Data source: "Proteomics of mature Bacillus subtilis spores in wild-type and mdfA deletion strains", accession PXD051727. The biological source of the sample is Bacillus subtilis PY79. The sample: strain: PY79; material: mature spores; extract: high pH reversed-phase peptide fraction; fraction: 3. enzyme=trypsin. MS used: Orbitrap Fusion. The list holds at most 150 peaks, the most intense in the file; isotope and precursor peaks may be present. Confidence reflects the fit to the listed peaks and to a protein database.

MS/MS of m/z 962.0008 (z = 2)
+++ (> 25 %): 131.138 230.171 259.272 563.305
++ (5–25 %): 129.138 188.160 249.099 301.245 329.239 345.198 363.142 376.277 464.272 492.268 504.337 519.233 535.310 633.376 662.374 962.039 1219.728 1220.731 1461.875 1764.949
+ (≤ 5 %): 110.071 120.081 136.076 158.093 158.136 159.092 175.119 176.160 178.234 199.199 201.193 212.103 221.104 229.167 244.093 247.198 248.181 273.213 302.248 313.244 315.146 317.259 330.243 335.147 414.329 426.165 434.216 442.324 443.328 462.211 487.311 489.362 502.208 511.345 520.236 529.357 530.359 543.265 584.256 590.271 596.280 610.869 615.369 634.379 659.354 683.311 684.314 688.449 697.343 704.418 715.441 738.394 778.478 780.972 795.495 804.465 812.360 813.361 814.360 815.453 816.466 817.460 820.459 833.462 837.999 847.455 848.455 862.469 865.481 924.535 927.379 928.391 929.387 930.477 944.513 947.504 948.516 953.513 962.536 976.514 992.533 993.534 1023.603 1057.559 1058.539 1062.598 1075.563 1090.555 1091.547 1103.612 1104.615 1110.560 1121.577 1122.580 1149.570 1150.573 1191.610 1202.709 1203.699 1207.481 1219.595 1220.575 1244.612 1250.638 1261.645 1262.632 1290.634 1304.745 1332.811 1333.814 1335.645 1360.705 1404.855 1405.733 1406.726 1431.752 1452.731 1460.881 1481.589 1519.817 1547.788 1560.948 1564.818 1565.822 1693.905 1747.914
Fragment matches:
376.277,y1+ +K(+229.16)
504.337,y2+ +Q
633.376,y3+ +E
704.418,y4+ +A
833.462,y5+ +E
947.504,y6+ +N
1075.563,y7+ +Q
1261.645,y8+ +W
1360.705,y9+ +V
1431.752,y10+ +A
345.198,b1+ +(+229.16)-D
492.268,b2+ +F
563.305,b3+ +A
662.374,b4+ +V
848.455,b5+ +W
976.514,b6+ +Q
1090.555,b7+ +N
1219.595,b8+ +E
1290.634,b9+ +A
487.311,y2-NH3+
615.369,y3-H2O+
815.453,y5-H2O+
930.477,y6-NH3+
1057.559,y7-H2O+
1058.539,y7-NH3+
1244.612,y8-NH3+
464.272,a2+
535.310,a3+
634.379,a4+
820.459,a5+
948.516,a6+
1191.610,a8+
120.081,imm(F)
159.092,imm(W)
230.171,cleaved tag
129.138,reporter
131.138,reporter
Sequence: (+229.16)-DFAVWQNEAEQK(+229.16) (high)
PTMs: a TMT 6/10/11-plex tag on the N-terminus and a TMT 6/10/11-plex tag on K12
Formula: C81[13C]8H133N19[15N]2O26
Calculated monoisotopic mass: 1921.9940 Da
Precursor error: -3.6 ppm
Explained intensity: 46%
Bonds covered: 11 of 11
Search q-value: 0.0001
Protein's organism: Bacillus subtilis
Neutral mass: 1921.987 Da